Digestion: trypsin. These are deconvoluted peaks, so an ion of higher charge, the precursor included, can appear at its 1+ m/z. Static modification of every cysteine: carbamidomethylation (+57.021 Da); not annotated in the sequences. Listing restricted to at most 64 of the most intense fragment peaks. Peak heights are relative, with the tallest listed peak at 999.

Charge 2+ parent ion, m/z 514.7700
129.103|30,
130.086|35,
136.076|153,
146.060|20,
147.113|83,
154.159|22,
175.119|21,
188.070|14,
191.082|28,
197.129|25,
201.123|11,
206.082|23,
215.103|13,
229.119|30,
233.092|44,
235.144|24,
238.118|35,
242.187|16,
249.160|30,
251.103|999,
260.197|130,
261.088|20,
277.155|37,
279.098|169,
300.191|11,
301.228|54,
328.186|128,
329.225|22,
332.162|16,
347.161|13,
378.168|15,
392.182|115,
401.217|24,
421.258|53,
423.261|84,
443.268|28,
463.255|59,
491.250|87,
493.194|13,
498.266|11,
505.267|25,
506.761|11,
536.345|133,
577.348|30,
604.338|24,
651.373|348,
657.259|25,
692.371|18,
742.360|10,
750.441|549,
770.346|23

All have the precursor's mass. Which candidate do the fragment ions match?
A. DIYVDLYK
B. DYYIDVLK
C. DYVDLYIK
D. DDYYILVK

Selected: C, DYVDLYIK.

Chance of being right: 0.99
Ions assigned: 147.113 is y1; 260.197 is y2; 423.261 is y3; 536.345 is y4; 651.373 is y5; 750.441 is y6; 279.098 is b2; 378.168 is b3; 493.194 is b4; 129.103 is y1-H2O; 130.086 is y1-NH3; 242.187 is y2-H2O; 261.088 is b2-H2O; 251.103 is a2; 201.123 is internal-DL-CO; 215.103 is internal-VD; 229.119 is internal-DL; 249.160 is internal-LY-CO; 277.155 is internal-LY; 328.186 is internal-VDL; 392.182 is internal-DLY; 491.250 is internal-YVDL; 505.267 is internal-DLYI; 136.076 is imm. Y